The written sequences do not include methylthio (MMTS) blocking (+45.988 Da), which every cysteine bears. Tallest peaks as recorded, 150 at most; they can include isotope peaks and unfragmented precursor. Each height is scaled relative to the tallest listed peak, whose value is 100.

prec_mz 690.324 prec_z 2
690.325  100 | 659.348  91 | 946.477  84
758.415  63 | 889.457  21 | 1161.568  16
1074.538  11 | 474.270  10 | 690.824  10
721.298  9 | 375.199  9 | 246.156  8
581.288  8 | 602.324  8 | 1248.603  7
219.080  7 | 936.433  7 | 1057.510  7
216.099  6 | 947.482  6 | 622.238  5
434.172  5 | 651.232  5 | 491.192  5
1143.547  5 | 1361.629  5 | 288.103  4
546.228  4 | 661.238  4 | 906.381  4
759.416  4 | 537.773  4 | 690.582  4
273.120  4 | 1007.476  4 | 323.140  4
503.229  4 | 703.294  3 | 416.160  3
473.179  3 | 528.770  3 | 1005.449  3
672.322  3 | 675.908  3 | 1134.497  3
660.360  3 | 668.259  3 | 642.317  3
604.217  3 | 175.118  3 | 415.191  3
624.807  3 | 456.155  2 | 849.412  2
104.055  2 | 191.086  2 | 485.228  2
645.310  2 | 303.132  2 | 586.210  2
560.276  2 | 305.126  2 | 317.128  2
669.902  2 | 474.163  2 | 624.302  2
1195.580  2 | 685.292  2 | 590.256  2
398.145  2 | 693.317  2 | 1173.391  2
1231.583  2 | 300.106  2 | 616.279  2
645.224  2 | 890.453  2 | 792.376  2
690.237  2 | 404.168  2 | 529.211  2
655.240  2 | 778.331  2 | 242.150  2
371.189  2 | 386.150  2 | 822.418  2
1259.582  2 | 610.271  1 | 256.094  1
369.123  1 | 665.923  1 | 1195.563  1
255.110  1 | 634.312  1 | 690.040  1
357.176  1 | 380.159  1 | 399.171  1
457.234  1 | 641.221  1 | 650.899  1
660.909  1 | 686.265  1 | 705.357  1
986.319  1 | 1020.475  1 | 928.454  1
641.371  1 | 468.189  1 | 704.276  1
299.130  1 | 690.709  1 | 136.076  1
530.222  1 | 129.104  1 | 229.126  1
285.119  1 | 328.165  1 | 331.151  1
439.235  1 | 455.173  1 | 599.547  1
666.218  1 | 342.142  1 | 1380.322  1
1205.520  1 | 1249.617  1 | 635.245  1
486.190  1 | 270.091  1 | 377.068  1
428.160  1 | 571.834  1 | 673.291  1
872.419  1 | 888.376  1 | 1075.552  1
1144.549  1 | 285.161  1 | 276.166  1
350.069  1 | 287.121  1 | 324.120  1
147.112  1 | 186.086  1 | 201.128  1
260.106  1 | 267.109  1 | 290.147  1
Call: MSSQGMVGQVEAR - 99%
Modified residues: none
Elemental formula: C54H94N18O20S2
Intensity explained: 77%
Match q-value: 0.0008
Source protein: RuvB-like helicase (Tb04.29M18.640, Q583J3)
Position in protein: 39-51
Organism: Trypanosoma brucei
Fragment matches:
y1 +R: 175.118
y2 +A: 246.156
y3 +E: 375.199
y4 +V: 474.270
y5 +Q: 602.324
y6 +G: 659.348
y7 +V: 758.415
y8 +M: 889.457
y9 +G: 946.477
y10 +Q: 1074.538
y10++: 537.773
y11 +S: 1161.568
y11++: 581.288
y12 +S: 1248.603
y12++: 624.807
b2 +MS: 219.080
b4 +SQ: 434.172
b5 +G: 491.192
b6 +M: 622.238
b7 +V: 721.298
b8 +G: 778.331
b9 +Q: 906.381
b10 +V: 1005.449
b11 +E: 1134.497
b12 +A: 1205.520
y6-NH3: 642.317
y10-NH3: 1057.510
y10-H2O++: 528.770
y11-H2O: 1143.547
y12-NH3: 1231.583
b3-H2O: 288.103
b4-H2O: 416.160
b5-H2O: 473.179
b5-NH3: 474.163
b6-H2O: 604.217
b7-H2O: 703.294
b7-NH3: 704.276
b9-H2O: 888.376
a2: 191.086
parent++: 690.325
int QG: 186.086
int SQ: 216.099
int SQG-H2O: 255.110
int SQG: 273.120
int SSQ-H2O: 285.119
int SSQ: 303.132
int QGM: 317.128
int QVE: 357.176
imm(M): 104.055
parent++ M+1: 690.824
y7 M+1: 759.416
y8 M+1: 890.453
y9 M+1: 947.482
y11-H2O M+1: 1144.549
y12 M+1: 1249.617

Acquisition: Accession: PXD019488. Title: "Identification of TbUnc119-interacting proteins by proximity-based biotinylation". The sample comes from Trypanosoma brucei. The sample: strain: procyclic form; material: cells; genotype: N-terminal BioID2 fusion of TbUnc119 (3HA-BioID2-TbUnc119), cumate-inducible; treatment: proximity biotinylation bait: TbUnc119; extract: streptavidin affinity-purified biotinylated proteins, on-bead trypsin digest. The proteins had been digested by trypsin. Measurements were performed with TripleTOF 5600 as the instrument.